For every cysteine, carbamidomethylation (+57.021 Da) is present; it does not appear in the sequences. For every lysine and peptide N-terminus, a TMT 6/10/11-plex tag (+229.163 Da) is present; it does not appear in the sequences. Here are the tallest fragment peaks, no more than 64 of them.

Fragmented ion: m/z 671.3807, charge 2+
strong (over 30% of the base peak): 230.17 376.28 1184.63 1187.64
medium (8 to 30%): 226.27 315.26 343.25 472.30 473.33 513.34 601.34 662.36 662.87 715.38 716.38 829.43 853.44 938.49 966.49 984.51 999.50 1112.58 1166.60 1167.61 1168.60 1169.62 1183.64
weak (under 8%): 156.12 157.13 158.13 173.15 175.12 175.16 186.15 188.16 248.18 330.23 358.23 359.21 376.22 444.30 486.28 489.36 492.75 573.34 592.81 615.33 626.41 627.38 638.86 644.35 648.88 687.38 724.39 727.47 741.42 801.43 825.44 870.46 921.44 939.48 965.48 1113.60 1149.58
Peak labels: y1 +K (376.28), y2 +H (513.34), y3 +N (627.38), y4 +N (741.42), y5 +E (870.46), y6 +E (999.50), b1 +L (343.25), b2 +E (472.30), b3 +E (601.34), b4 +N (715.38), b5 +N (829.43), b6 +H (966.49), y4-NH3 (724.39), y5-NH3 (853.44), a1 (315.26), a2 (444.30), a3 (573.34), a5 (801.43), a6 (938.49), precursor-H2O++ (662.36), precursor-NH3++ (662.87), whole tag (230.17)
Matches:
1. LEENNHK | 99%
Formula: C52[13C]8H98N14[15N]2O18; Calculated monoisotopic mass: 1340.7454 Da; Bond coverage: 6 of 6; Source protein: CD166 antigen (ALCAM, Q13740); Location: 574-580; Taxon: Homo sapiens

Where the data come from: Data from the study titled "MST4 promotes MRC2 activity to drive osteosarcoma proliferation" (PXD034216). The sample comes from Homo sapiens. Cell pellets lysed in SDT buffer, FASP trypsin digestion, TMT 6-plex labelling, high-pH reverse-phase fractionation, nanoLC C18 separation, Orbitrap data-dependent top10 HCD acquisition in positive mode. Experimental condition: strain: SaOS-2; material: osteosarcoma cells; tmt mix: MST4 overexpression and empty vector control, three replicates each. Protease: trypsin. Spectra were recorded on Orbitrap Fusion using HCD fragmentation.